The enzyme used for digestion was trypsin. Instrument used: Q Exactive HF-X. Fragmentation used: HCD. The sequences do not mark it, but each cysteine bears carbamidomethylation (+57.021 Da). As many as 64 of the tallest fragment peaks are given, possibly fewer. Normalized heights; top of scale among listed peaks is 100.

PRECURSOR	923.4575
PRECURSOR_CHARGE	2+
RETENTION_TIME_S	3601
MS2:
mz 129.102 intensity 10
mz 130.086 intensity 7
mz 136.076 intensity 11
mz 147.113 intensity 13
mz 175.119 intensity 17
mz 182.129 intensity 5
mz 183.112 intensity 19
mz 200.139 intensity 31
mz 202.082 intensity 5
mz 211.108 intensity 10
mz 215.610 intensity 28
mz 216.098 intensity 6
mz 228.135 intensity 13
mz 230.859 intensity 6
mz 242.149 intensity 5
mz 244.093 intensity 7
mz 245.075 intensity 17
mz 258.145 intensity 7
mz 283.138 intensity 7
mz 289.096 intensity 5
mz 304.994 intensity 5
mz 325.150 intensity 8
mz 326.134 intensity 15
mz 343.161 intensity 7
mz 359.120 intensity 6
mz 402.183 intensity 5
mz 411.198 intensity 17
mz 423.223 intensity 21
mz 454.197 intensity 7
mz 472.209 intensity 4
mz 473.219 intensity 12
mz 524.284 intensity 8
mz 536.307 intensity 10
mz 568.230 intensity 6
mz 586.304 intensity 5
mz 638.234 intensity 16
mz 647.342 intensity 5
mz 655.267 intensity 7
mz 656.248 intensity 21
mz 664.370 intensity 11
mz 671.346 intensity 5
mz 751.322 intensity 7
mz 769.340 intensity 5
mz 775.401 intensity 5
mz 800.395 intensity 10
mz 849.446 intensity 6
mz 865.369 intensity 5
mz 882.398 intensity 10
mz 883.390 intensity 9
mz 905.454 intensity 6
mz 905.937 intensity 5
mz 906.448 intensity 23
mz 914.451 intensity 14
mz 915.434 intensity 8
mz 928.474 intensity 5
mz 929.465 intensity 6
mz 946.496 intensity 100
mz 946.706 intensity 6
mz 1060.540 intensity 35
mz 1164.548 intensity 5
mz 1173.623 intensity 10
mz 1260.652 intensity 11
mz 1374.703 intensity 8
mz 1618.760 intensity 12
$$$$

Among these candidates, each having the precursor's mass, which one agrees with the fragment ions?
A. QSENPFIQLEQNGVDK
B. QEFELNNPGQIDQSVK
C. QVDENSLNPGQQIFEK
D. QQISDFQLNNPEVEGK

Select C (QVDENSLNPGQQIFEK). The b and y ion matches total 2 for A, 1 for B, 14 for C and 1 for D.

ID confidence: 99%
Annotated peaks:
- 129.102: y1-H2O
- 130.086: y1-NH3
- 147.113: y1
- 200.139: a2
- 202.082: int. NS
- 211.108: b2-NH3
- 216.098: int. EN-CO
- 228.135: b2
- 242.149: int. QI
- 244.093: int. EN
- 245.075: int. DE
- 258.145: y2-H2O
- 283.138: int. PGQ
- 325.150: b3-H2O
- 326.134: b3-NH3
- 343.161: b3
- 359.120: int. DEN
- 411.198: int. PGQQ
- 423.223: y3
- 454.197: b4-H2O
- 472.209: b4
- 524.284: int. PGQQI
- 536.307: y4
- 568.230: b5-H2O
- 647.342: y5-NH3
- 655.267: b6-H2O
- 656.248: b6-NH3
- 664.370: y5
- 671.346: int. PGQQIF
- 769.340: b7-NH3
- 775.401: y6-NH3
- 849.446: y7
- 882.398: b8-H2O
- 914.451: precursor-H2O^2+
- 929.465: y8-NH3
- 946.496: y8
- 1060.540: y9
- 1173.623: y10
- 1260.652: y11
- 1374.703: y12
- 1618.760: y14